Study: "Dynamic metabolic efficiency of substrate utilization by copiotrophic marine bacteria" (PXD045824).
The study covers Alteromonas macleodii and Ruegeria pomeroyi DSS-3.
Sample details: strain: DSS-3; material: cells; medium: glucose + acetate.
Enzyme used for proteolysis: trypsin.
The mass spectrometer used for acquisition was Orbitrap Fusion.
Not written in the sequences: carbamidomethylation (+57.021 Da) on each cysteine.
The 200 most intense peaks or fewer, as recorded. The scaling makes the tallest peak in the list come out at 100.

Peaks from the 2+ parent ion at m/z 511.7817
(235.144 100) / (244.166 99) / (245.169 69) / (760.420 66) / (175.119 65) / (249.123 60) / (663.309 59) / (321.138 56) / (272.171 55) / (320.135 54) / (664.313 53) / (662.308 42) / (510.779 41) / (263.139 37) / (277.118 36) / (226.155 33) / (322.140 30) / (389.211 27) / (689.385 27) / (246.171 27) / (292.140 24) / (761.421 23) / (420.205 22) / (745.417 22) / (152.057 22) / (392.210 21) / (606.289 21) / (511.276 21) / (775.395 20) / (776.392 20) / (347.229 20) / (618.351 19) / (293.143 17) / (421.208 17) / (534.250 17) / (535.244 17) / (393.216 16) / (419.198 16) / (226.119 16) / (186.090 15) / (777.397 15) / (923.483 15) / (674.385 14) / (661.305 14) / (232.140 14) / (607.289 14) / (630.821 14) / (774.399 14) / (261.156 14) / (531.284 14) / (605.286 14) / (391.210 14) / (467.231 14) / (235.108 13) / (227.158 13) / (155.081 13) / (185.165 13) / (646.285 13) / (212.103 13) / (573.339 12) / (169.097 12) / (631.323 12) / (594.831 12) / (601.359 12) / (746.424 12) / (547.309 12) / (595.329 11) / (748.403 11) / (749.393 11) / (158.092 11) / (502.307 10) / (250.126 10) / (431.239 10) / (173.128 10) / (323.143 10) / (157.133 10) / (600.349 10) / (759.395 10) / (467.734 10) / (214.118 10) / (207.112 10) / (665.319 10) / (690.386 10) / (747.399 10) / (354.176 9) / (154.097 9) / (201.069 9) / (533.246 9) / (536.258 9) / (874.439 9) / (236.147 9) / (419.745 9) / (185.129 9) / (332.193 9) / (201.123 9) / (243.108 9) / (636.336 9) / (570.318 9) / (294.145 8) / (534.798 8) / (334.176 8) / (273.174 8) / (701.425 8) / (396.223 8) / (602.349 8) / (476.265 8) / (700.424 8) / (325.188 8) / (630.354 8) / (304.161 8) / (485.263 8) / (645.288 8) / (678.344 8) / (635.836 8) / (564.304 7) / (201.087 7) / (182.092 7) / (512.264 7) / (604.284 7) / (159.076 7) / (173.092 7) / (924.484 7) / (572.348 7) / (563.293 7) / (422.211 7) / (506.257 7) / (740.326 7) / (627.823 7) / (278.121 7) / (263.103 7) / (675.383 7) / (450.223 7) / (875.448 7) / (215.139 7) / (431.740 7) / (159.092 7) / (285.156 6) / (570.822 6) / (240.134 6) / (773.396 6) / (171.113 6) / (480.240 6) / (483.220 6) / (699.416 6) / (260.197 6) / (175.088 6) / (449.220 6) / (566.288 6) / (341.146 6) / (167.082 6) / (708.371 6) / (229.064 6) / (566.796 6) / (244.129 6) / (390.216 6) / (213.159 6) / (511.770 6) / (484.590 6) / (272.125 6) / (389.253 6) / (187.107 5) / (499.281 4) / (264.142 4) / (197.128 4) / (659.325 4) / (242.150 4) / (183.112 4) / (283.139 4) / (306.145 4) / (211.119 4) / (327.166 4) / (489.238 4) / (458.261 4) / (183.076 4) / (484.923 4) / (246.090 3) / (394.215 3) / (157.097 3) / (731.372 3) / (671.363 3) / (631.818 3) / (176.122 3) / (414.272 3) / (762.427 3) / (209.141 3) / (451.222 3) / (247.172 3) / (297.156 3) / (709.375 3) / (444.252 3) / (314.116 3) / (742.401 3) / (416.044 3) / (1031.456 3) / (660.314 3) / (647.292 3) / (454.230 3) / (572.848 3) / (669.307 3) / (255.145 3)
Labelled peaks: a2 = 235.144; a2 iso1 = 236.147; y2 = 260.197; b2 = 263.139; b2 iso1 = 264.142; b3 = 334.176; y3 = 347.229; y4-H2O = 458.261; y5 = 547.309; y6 = 618.351; y7 = 689.385; y7 iso1 = 690.386; y8 = 760.420; y8 iso1 = 761.421; y8 iso2 = 762.427; y9 = 923.483; y9 iso1 = 924.484
Peptide candidates:
* VYAAAAESIK, 99%
Mods: none; Precursor mass error: +4.3 ppm; Taxon: Ruegeria pomeroyi; Order not shown by the fragments: A6-E7, I9-K10
Probable second peptide in the scan: FEATAIGANK (2+, m/z 511.27): y2 = 261.156; b2 = 277.118; y3 = 332.193; y4 = 389.211; y6 = 573.339; y7 = 674.385; y8 = 745.417